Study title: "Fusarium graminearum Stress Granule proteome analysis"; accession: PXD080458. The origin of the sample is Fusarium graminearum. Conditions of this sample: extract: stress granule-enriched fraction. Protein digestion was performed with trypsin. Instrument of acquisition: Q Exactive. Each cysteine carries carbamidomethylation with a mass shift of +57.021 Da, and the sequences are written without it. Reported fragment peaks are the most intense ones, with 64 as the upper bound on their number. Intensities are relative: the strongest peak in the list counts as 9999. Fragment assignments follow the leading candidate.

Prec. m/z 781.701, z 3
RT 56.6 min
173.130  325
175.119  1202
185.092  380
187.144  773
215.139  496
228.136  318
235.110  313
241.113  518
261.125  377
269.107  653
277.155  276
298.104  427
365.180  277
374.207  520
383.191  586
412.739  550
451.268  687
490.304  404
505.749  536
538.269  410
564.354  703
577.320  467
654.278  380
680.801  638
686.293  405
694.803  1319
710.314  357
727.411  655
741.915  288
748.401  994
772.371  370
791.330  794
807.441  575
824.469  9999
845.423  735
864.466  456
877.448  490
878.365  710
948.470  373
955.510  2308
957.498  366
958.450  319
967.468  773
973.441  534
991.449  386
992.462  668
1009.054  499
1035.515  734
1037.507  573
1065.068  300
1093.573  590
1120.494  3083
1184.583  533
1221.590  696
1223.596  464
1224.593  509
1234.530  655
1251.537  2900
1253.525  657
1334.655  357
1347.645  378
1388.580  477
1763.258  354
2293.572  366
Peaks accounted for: 175.119 (y(1) +R), 451.268 (y(3) +YL), 564.354 (y(4) +L), 727.411 (y(5) +Y), 824.469 (y(6) +P), 412.739 (y(6)++), 955.510 (y(7) +M), 1223.596 (y(9) +MH), 845.423 (y(13)++), 298.104 (b(3) +(pyro)-QGE), 654.278 (b(6) +INE), 791.330 (b(7) +H), 878.365 (b(8) +S), 991.449 (b(9) +L), 1120.494 (b(10) +E), 1251.537 (b(11) +M), 1388.580 (b(12) +H), 694.803 (b(12)++), 807.441 (y(6)-NH3), 538.269 (y(8)-NH3++), 1334.655 (y(10)-H2O), 958.450 (y(15)-NH3++), 973.441 (b(9)-H2O), 686.293 (b(12)-NH3++), 228.136 (internal IN), 241.113 (internal MH-CO), 261.125 (internal PY), 269.107 (internal MH), 277.155 (internal YL), 374.207 (internal PYL), 1224.593 (y(9) M+1)
Candidate sequences:
1. (pyro)-QGEINEHSLEMHMPYLYLR: 99%
Bonds covered: 13 of 18
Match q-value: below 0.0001
Measured neutral mass: 2342.081 Da
Order not shown by the fragments: Q1-E3, I4-E6, Y17-L18